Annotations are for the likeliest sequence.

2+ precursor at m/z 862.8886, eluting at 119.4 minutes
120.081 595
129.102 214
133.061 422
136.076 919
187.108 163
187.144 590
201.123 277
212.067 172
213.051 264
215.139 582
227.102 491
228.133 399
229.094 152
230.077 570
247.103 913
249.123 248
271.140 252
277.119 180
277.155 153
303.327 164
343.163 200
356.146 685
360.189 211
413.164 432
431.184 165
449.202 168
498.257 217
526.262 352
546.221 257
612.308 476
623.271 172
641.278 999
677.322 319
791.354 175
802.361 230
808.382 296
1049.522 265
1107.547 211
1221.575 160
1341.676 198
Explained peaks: 120.081: F immonium; 133.061: y1; 136.076: Y immonium; 229.094: y2-H2O; 230.077: y2-NH3; 247.103: y2; 249.123: a2; 277.119: b2; 343.163: y3-NH3; 356.146: internal-PEE; 360.189: y3; 413.164: internal-PEEG; 449.202: internal-PSTY; 641.278: internal-PEEGID; 791.354: y7-NH3; 802.361: b7; 808.382: y7
Proposed peptide: EFPEEGIDPSTYLNN - good
Modified residues: none
Monoisotopic mass: 1723.7577 Da
Specificity: one end was not made by the enzyme

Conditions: Proteolysis: trypsin. Note that fragmentation was by HCD.